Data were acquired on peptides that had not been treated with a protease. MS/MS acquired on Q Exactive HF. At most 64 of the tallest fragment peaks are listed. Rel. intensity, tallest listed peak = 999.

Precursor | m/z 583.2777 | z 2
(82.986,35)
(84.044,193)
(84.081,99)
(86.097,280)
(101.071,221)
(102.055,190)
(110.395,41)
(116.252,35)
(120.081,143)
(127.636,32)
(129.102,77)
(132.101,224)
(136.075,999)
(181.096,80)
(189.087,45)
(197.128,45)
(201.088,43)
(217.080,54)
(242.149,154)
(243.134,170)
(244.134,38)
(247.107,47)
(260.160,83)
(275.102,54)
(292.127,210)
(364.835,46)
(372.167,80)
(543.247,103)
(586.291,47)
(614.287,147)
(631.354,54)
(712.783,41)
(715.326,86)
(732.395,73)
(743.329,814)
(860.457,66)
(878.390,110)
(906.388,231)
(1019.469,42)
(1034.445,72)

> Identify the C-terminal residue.
L/I, leucine or isoleucine.

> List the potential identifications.
REEQAEYQL (prob. 99%)

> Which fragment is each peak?
| m/z | ion |
|---|---|
| 136.075 | Imm-Y |
| 743.329 | b6 |
| 86.097 | Imm-L/I |
| 906.388 | b7 |
| 132.101 | y1 |
| 101.071 | Imm-Q |
| 292.127 | internal YQ |
| 84.044 | Imm-E-H2O |
| 102.055 | Imm-E |
| 243.134 | y2-NH3 |
| 242.149 | y2-H2O |
| 614.287 | b5 |
| 878.390 | a7 |
| 543.247 | b4 |
| 260.160 | y2 |
| 372.167 | b6²⁺ |
| 1034.445 | b8 |
| 586.291 | a5 |
| 201.088 | internal AE |

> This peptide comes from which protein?
Cadherin-16 (CDH16, O75309), residues 86 to 94.

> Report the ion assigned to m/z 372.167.
The peak at m/z 372.167 belongs to b6²⁺, i.e. the first 6 residues (REEQAE), charge 2+.